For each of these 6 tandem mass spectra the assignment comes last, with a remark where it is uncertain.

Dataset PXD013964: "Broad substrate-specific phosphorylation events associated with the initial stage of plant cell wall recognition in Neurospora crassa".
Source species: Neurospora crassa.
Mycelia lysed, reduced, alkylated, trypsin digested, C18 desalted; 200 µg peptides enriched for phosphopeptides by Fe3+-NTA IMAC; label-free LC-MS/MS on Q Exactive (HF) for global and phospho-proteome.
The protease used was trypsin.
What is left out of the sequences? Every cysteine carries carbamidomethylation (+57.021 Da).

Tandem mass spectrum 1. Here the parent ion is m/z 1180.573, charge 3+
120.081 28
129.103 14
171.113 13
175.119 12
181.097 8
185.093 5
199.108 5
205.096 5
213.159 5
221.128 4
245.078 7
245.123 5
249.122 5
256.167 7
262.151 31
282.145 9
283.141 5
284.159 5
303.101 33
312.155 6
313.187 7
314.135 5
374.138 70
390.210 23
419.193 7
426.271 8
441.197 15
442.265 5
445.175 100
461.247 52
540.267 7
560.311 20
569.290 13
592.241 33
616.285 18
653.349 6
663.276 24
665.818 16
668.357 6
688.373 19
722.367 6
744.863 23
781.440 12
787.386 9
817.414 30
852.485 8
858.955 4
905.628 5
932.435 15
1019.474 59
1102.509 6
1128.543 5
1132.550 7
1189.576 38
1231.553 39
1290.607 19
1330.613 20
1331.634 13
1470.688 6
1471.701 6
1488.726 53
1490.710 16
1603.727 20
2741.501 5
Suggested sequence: M(ox)E(me)AAFAKPVDE(me)VLSTFGVDPTTGLSDEQVAQSR [15%] or M(ox)E(me)AAFAKPVD(me)EVLSTFGVDPTTGLSDEQVAQSR [5%] or M(ox)EAAFAKPVD(me)E(me)VLSTFGVDPTTGLSDEQVAQSR [5%]
Observed mass: 3538.697 Da
Fragment assignments, taking the likeliest candidate:
120.081 28 imm F
129.103 14 n/a
171.113 13 internal-GL
175.119 12 y1
181.097 8 internal-PT-18
185.093 5 n/a
199.108 5 internal-PT
205.096 5 internal-FG
213.159 5 internal-VL
221.128 4 internal-TF-28
245.078 7 internal-DE
245.123 5 y2-17
249.122 5 internal-TF
256.167 7 n/a
262.151 31 y2
282.145 9 n/a
283.141 5 n/a
284.159 5 n/a
303.101 33 n/a
312.155 6 internal-PVD
313.187 7 n/a
314.135 5 internal-DPT
374.138 70 n/a
390.210 23 y3
419.193 7 internal-FGVD
426.271 8 n/a
441.197 15 n/a
442.265 5 n/a
445.175 100 n/a
461.247 52 y4
540.267 7 n/a
560.311 20 y5
569.290 13 n/a
592.241 33 n/a
616.285 18 n/a
653.349 6 n/a
663.276 24 n/a
665.818 16 n/a
668.357 6 n/a
688.373 19 y6
722.367 6 n/a
744.863 23 y14^2+
781.440 12 n/a
787.386 9 n/a
817.414 30 y7
852.485 8 n/a
858.955 4 n/a
905.628 5 n/a
932.435 15 y8
1019.474 59 y9
1102.509 6 n/a
1128.543 5 n/a
1132.550 7 y10
1189.576 38 y11
1231.553 39 n/a
1290.607 19 y12
1330.613 20 n/a
1331.634 13 n/a
1470.688 6 n/a
1471.701 6 y14-17
1488.726 53 y14
1490.710 16 b28^2+
1603.727 20 y15
2741.501 5 n/a

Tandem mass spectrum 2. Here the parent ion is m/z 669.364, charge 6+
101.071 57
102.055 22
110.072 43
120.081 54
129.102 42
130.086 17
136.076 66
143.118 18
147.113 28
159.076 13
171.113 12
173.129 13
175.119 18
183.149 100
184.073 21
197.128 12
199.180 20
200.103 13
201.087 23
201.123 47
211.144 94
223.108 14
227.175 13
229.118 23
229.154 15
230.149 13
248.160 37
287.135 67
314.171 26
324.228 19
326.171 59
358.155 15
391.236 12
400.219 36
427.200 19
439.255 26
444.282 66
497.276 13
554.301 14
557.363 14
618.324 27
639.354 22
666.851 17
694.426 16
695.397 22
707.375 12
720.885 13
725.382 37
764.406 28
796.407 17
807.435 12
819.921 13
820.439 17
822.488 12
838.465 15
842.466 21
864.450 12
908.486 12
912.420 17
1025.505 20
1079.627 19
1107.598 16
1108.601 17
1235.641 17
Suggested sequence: TGQLPIDIPLIVSNHPTFEPLAQSYGIEFHHLPVTK picked at isotope +2 [75%] or TGQLPIDIPLIVSNHPTFEPLAQ(deam)SYGIEFHHLPVTK picked at isotope +1 [10%] or TGQLPIDIPLIVSN(deam)HPTFEPLAQSYGIEFHHLPVTK picked at isotope +1 [5%]
Observed mass: 4010.140 Da (M+2 peak)
Fragment assignments, taking the likeliest candidate:
101.071 57 imm Q
102.055 22 imm E
110.072 43 imm H
120.081 54 imm F
129.102 42 y1-18
130.086 17 y1-17
136.076 66 imm Y
143.118 18 n/a
147.113 28 y1
159.076 13 b2
171.113 12 n/a
173.129 13 n/a
175.119 18 n/a
183.149 100 n/a
184.073 21 n/a
197.128 12 n/a
199.180 20 n/a
200.103 13 n/a
201.087 23 n/a
201.123 47 n/a
211.144 94 n/a
223.108 14 n/a
227.175 13 n/a
229.118 23 n/a
229.154 15 n/a
230.149 13 y2-18
248.160 37 y2
287.135 67 b3
314.171 26 n/a
324.228 19 internal-LPI
326.171 59 internal-PID
358.155 15 n/a
391.236 12 n/a
400.219 36 b4
427.200 19 n/a
439.255 26 internal-LPID
444.282 66 y4
497.276 13 b5
554.301 14 y9^2+
557.363 14 y5
618.324 27 n/a
639.354 22 y11^2+
666.851 17 n/a
694.426 16 y6
695.397 22 n/a
707.375 12 b7-18
720.885 13 y12^2+
725.382 37 b7
764.406 28 y13^2+
796.407 17 n/a
807.435 12 n/a
819.921 13 y14-17^2+
820.439 17 n/a
822.488 12 n/a
838.465 15 b8
842.466 21 n/a
864.450 12 n/a
908.486 12 n/a
912.420 17 n/a
1025.505 20 n/a
1079.627 19 n/a
1107.598 16 y9
1108.601 17 y9 M+1
1235.641 17 n/a

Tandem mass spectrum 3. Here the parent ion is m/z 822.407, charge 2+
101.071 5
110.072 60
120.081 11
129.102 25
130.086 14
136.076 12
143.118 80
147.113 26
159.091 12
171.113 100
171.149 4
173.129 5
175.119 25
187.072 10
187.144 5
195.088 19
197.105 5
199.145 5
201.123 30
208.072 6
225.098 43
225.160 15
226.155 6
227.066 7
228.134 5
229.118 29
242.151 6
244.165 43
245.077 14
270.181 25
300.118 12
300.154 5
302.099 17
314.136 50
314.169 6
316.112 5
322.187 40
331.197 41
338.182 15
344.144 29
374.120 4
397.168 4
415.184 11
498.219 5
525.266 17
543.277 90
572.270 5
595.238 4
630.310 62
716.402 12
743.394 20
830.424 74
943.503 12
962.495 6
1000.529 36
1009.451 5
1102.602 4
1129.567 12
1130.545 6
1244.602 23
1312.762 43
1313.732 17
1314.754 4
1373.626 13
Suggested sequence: AVVEDEGISLSPDSPK picked at isotope +1 [99%]
Mods: none; Chemical formula: C70H115N17O28; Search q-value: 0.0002; Observed mass: 1642.799 Da (M+1 peak)
Fragment assignments:
101.071 5 n/a
110.072 60 n/a
120.081 11 n/a
129.102 25 y1-18
130.086 14 y1-17
136.076 12 n/a
143.118 80 a2
147.113 26 y1
159.091 12 n/a
171.113 100 b2
171.149 4 internal-VV-28
173.129 5 internal-IS-28
175.119 25 n/a
187.072 10 internal-EG
187.144 5 n/a
195.088 19 n/a
197.105 5 n/a
199.145 5 internal-VV
201.123 30 internal-IS
208.072 6 n/a
225.098 43 n/a
225.160 15 n/a
226.155 6 y2-18
227.066 7 internal-ED-18
228.134 5 n/a
229.118 29 internal-VE
242.151 6 n/a
244.165 43 y2
245.077 14 internal-ED
270.181 25 b3
300.118 12 internal-SPD
300.154 5 internal-EGI
302.099 17 internal-DEG
314.136 50 n/a
314.169 6 y3-17
316.112 5 n/a
322.187 40 n/a
331.197 41 y3
338.182 15 n/a
344.144 29 internal-VED
374.120 4 internal-EDE
397.168 4 internal-PDSP
415.184 11 internal-DEGI
498.219 5 n/a
525.266 17 y5-18
543.277 90 y5
572.270 5 n/a
595.238 4 n/a
630.310 62 y6
716.402 12 n/a
743.394 20 y7
830.424 74 y8
943.503 12 y9
962.495 6 n/a
1000.529 36 y10
1009.451 5 n/a
1102.602 4 n/a
1129.567 12 y11
1130.545 6 n/a
1244.602 23 y12
1312.762 43 n/a
1313.732 17 n/a
1314.754 4 n/a
1373.626 13 y13

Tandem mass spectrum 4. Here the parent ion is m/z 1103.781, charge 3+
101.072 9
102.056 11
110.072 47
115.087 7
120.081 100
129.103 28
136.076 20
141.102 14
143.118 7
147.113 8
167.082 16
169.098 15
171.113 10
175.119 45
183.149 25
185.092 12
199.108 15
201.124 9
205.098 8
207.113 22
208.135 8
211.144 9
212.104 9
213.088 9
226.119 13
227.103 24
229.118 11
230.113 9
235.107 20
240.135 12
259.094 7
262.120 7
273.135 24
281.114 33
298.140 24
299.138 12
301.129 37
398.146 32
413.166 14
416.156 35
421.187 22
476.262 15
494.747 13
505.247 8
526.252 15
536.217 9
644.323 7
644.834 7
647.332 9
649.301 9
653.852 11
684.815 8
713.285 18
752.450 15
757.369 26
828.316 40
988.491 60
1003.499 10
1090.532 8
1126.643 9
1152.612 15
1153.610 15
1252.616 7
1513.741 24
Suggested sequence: HYDPAEDPS(ph)DDDEEVPEAIDPNKIDMDR picked at isotope +2 [90%]
Mods: phosphorylation on S9; Chemical formula: C134H200N35O59PS; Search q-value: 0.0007; Observed mass: 3308.321 Da (M+2 peak)
Fragment assignments:
101.072 9 n/a
102.056 11 imm E
110.072 47 imm H
115.087 7 n/a
120.081 100 n/a
129.103 28 n/a
136.076 20 imm Y
141.102 14 internal-PA-28
143.118 7 n/a
147.113 8 n/a
167.082 16 n/a
169.098 15 internal-PA
171.113 10 n/a
175.119 45 y1
183.149 25 n/a
185.092 12 internal-DP-28
199.108 15 internal-PE-28
201.124 9 internal-EV-28
205.098 8 n/a
207.113 22 n/a
208.135 8 n/a
211.144 9 n/a
212.104 9 internal-PN
213.088 9 internal-DP
226.119 13 n/a
227.103 24 internal-PE
229.118 11 internal-EV
230.113 9 n/a
235.107 20 n/a
240.135 12 n/a
259.094 7 internal-EE
262.120 7 n/a
273.135 24 a2
281.114 33 n/a
298.140 24 internal-PAE
299.138 12 n/a
301.129 37 b2
398.146 32 b3-18
413.166 14 internal-DPAE
416.156 35 b3
421.187 22 y3
476.262 15 n/a
494.747 13 y8^2+
505.247 8 n/a
526.252 15 internal-PEAID
536.217 9 y4
644.323 7 y11^2+
644.834 7 n/a
647.332 9 n/a
649.301 9 y5
653.852 11 n/a
684.815 8 n/a
713.285 18 b6
752.450 15 n/a
757.369 26 y13^2+
828.316 40 b7
988.491 60 y8
1003.499 10 n/a
1090.532 8 n/a
1126.643 9 n/a
1152.612 15 n/a
1153.610 15 n/a
1252.616 7 n/a
1513.741 24 y13

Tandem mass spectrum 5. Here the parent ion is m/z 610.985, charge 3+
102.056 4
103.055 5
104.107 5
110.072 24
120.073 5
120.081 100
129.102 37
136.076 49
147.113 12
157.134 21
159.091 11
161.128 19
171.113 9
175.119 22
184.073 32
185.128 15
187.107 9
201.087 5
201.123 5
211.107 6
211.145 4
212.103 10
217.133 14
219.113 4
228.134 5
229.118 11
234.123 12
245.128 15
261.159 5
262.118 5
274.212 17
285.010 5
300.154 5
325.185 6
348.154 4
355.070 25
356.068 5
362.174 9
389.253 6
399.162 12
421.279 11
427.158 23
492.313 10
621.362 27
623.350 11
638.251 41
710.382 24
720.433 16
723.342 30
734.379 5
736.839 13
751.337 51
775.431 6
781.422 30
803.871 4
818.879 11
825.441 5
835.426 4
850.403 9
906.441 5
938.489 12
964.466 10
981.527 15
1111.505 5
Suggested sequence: unknown
Observed mass: 1829.933 Da

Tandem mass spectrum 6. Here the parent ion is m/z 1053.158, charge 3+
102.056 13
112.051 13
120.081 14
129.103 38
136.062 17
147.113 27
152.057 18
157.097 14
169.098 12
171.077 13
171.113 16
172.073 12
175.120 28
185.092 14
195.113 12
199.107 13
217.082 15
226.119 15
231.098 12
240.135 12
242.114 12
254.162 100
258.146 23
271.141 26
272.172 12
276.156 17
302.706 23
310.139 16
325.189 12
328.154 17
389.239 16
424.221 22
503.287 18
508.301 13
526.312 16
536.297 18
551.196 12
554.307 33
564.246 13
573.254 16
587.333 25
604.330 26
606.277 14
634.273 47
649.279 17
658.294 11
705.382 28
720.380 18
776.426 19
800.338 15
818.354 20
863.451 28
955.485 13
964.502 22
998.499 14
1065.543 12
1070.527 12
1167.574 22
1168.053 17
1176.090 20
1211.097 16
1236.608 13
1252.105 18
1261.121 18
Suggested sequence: RPS(ph)NVPSPTESTAALDTDGNTTSATTNLEK picked at isotope +2 [95%]
Mods: phosphorylation on S3; Chemical formula: C125H208N37O56P; Observed mass: 3156.452 Da (M+2 peak)
Fragment assignments:
102.056 13 imm E
112.051 13 n/a
120.081 14 n/a
129.103 38 y1-18
136.062 17 n/a
147.113 27 y1
152.057 18 n/a
157.097 14 internal-PS-28
169.098 12 n/a
171.077 13 n/a
171.113 16 internal-PT-28
172.073 12 internal-GN
175.120 28 n/a
185.092 14 internal-PS
195.113 12 n/a
199.107 13 internal-PT
217.082 15 internal-ES
226.119 15 n/a
231.098 12 internal-TE
240.135 12 n/a
242.114 12 n/a
254.162 100 b2
258.146 23 y2-18
271.141 26 n/a
272.172 12 n/a
276.156 17 y2
302.706 23 n/a
310.139 16 internal-PTE-18
325.189 12 n/a
328.154 17 internal-PTE
389.239 16 y3
424.221 22 n/a
503.287 18 y4
508.301 13 n/a
526.312 16 n/a
536.297 18 b5-98
551.196 12 n/a
554.307 33 n/a
564.246 13 b10-18^2+
573.254 16 b10^2+
587.333 25 n/a
604.330 26 y5
606.277 14 a5
634.273 47 b5
649.279 17 n/a
658.294 11 b12-18^2+
705.382 28 y6
720.380 18 b7-98
776.426 19 y7
800.338 15 b7-18
818.354 20 b7
863.451 28 y8
955.485 13 n/a
964.502 22 y9
998.499 14 n/a
1065.543 12 y10
1070.527 12 n/a
1167.574 22 n/a
1168.053 17 n/a
1176.090 20 n/a
1211.097 16 n/a
1236.608 13 y12
1252.105 18 n/a
1261.121 18 n/a